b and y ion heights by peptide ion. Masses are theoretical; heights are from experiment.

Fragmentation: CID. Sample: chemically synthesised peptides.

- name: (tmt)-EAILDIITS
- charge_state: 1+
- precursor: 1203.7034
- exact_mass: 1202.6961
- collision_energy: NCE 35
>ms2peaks
359.213,300 b1;
430.250,700 b2;
543.334,1400 b3;
656.418,1300 b4;
771.445,9398 b5;
884.529,8598 b6;
997.613,9999 b7;
1098.661,3798 b8
//

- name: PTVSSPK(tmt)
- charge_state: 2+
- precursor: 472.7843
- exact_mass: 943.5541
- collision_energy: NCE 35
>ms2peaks
199.108,1600 b2;
298.176,1700 b3;
373.734,400 y5^2;
376.276,4199 y1;
385.208,1999 b4;
424.258,500 y6^2;
560.361,5600 y3;
569.293,300 b6;
647.393,9999 y4;
746.461,4799 y5;
847.509,500 y6
//

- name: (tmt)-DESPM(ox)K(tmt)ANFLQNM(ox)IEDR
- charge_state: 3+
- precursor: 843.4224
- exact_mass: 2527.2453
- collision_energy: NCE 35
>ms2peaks
658.325,9999 b4;
747.887,2500 b9^2;
793.351,2500 y6;
804.429,2500 b10^2;
1120.061,2500 b15^2;
1177.574,5000 b16^2
//

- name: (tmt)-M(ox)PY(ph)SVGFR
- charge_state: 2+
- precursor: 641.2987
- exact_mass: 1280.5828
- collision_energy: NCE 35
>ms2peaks
322.187,700 y2;
377.206,4399 b1;
379.209,1300 y3;
453.199,200 y7^2;
478.277,300 y4;
565.309,300 y5;
804.320,200 b4;
903.388,1000 b5;
905.392,9999 y7;
960.410,800 b6;
1107.478,1000 b7
//

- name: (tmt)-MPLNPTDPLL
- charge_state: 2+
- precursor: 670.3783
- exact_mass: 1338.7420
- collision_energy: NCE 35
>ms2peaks
245.186,100 y2;
342.239,5000 y3;
361.211,900 b1;
457.266,400 y4;
458.263,200 b2;
571.348,1899 b3;
655.366,2500 y6;
685.390,2500 b4;
769.409,900 y7;
883.491,600 b6;
979.546,800 y9;
998.518,9999 b7
//

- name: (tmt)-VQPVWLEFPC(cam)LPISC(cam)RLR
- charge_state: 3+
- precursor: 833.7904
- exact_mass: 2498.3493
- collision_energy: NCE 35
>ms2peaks
288.203,100 y2;
329.239,1200 b1;
346.187,200 y5^2;
451.255,500 y7^2;
457.297,2300 b2;
507.797,300 y8^2;
554.350,200 b3;
587.813,200 y9^2;
604.335,200 y4;
636.339,2300 y10^2;
653.418,2700 b4;
691.367,200 y5;
709.873,9999 y11^2;
774.395,700 y12^2;
839.498,1700 b5;
901.504,1000 y7;
923.976,500 y14^2;
952.582,1300 b6;
973.511,500 y15^2;
1022.037,6699 y16^2;
1081.624,5097 b7;
1086.066,2800 y17^2;
1106.584,1200 b16^2;
1163.126,1700 b17^2;
1174.618,1100 y9;
1228.693,2099 b8;
1271.671,600 y10;
1418.740,200 y11;
1485.776,100 b10;
1598.860,100 b11
//